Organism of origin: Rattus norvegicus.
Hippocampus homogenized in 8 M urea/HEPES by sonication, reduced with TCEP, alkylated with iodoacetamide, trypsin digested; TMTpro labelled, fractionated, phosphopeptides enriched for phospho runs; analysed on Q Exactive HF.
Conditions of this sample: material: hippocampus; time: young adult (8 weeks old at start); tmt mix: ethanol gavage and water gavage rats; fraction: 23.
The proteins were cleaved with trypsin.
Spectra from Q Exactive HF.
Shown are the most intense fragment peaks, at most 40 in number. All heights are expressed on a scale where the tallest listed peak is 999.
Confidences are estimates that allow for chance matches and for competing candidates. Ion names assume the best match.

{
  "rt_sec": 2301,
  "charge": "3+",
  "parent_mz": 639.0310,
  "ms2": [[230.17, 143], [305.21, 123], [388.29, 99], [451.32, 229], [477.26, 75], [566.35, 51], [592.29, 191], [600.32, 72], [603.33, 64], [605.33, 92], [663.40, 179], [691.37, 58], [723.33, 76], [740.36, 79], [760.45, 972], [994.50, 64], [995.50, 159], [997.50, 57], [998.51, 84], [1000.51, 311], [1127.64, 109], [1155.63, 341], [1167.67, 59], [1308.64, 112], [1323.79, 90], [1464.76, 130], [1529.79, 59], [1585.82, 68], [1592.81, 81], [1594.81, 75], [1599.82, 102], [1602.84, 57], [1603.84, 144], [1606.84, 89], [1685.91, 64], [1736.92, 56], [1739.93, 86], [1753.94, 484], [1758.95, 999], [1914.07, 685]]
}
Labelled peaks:
451.32 → y1 +K(+304.21)
566.35 → y2 +D
663.40 → y3 +P
760.45 → y4 +P
1323.79 → y6 +MK(+304.21)
477.26 → b2 +(+304.21)-GN(+0.98)
592.29 → b3 +D
723.33 → b4 +M
1155.63 → b5 +K(+304.21)
1464.76 → b8 +PPD
1127.64 → a5
305.21 → whole tag
Match: (+304.21)-GN(+0.98)DMK(+304.21)PPDK(+304.21)
Estimated confidence: 0.95
Other possibilities: none close
Calculated monoisotopic mass: 1914.0702 Da
Precursor mass error: +0.5 ppm
Source protein: G protein-regulated inducer of neurite outgrowth 1 (Gprin1, A0A8I6AJM0)
Residues whose order the peaks leave open: G1-N2